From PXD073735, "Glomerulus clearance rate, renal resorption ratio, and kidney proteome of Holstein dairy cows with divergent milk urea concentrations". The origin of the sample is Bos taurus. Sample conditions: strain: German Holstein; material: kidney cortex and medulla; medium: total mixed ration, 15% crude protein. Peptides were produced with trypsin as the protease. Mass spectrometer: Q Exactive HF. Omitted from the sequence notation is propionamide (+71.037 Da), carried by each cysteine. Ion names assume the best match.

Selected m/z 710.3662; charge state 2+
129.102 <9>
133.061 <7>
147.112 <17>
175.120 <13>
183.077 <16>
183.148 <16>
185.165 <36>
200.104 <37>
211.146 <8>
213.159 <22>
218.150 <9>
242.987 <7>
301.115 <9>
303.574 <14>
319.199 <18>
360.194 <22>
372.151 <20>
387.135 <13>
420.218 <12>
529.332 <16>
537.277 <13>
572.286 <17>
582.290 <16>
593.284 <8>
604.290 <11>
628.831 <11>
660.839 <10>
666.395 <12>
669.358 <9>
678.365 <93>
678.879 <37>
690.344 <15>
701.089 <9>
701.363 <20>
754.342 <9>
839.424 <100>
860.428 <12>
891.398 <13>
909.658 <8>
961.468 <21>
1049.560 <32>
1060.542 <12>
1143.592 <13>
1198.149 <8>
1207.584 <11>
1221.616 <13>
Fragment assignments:
ion	m/z
y1-H2O	129.102
y1	147.112
a2	185.165
b2	213.159
y2	218.150
y3	319.199
b3	360.194
y5	529.332
y11 2+	604.290
y12-CH4SO 2+	628.831
y12 2+	660.839
y6	666.395
precursor-CH4SO 2+	678.365
b7-CH4SO	690.344
precursor-H2O 2+	701.363
b7	754.342
y8	860.428
b8	891.398
y9	961.468
y10	1060.542
y11	1207.584
Proposed peptide: VIM(ox)VTGDHPITAK + a sodium ion in place of a proton (+21.982 Da) (site open), probable
Neutral mass: 1418.718 Da